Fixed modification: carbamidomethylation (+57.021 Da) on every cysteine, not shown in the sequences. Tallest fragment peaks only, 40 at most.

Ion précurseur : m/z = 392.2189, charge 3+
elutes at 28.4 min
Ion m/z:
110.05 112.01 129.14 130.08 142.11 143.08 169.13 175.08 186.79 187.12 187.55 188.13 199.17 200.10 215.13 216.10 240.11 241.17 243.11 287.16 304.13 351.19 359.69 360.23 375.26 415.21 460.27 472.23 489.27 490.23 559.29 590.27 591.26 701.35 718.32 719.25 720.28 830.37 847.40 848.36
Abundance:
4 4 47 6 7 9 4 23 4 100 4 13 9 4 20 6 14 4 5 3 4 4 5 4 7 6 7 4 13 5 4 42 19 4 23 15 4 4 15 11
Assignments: 175.08 -> y1+, 187.12 -> a2+, 215.13 -> b2+, 240.11 -> y6+++, 304.13 -> y2+, 359.69 -> y6++, 375.26 -> y3+, 415.21 -> y7-H2O++, 489.27 -> y4+, 490.23 -> y4+ 13C, 590.27 -> y5+, 591.26 -> y5+ 13C, 701.35 -> y6-NH3+, 718.32 -> y6+, 830.37 -> y7-NH3+, 847.40 -> y7+
Candidates:
1. TLIEKTNAER, 99%
Calculated monoisotopic mass: 1173.6354 Da
Matched intensity: 62%
Bond coverage: 8 of 9
Source protein: Clusterin (Clu, Q06890)
Organism: Mus musculus
Stretches of unproven order: T1-L2

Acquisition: Material from Mus musculus was analysed. The protease used was trypsin. The fragment scans are low resolution (about ±0.5 m/z).